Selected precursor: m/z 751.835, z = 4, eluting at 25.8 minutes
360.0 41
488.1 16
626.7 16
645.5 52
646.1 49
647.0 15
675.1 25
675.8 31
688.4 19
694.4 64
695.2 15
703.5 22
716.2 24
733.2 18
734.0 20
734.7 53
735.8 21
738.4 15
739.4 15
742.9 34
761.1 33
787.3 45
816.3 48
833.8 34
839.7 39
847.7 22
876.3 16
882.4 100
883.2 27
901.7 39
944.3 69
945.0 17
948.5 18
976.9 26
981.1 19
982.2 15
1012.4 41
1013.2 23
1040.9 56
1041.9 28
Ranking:
1) KSQEEQERPSSDYETTGAGYDSAQGQR, almost certain
Modifications: none
Calculated mass: 3003.3078 Da
Share of listed intensity explained: 54%
Backbone bonds with an ion: 12 of 26
Stretches of unproven order: K1-E7, R8-E14, G25-Q26
Fragment matches:
360.0 41 y3
488.1 16 y4
626.7 16 unassigned
645.5 52 unassigned
646.1 49 y6
647.0 15 y6 isotope
675.1 25 unassigned
675.8 31 unassigned
688.4 19 unassigned
694.4 64 b19^3+
695.2 15 unassigned
703.5 22 unassigned
716.2 24 y20^3+
733.2 18 unassigned
734.0 20 unassigned
734.7 53 unassigned
735.8 21 unassigned
738.4 15 unassigned
739.4 15 unassigned
742.9 34 unassigned
761.1 33 y7
787.3 45 unassigned
816.3 48 b22^3+
833.8 34 unassigned
839.7 39 b23^3+
847.7 22 b14^2+
876.3 16 unassigned
882.4 100 b24^3+
883.2 27 unassigned
901.7 39 unassigned
944.3 69 b26^3+
945.0 17 unassigned
948.5 18 b16^2+
976.9 26 b17^2+
981.1 19 y9
982.2 15 y9 isotope
1012.4 41 b18^2+
1013.2 23 unassigned
1040.9 56 b19^2+
1041.9 28 unassigned

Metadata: Digested with trypsin. Fragmentation = CID. Fragment m/z values are accurate only to about 0.5.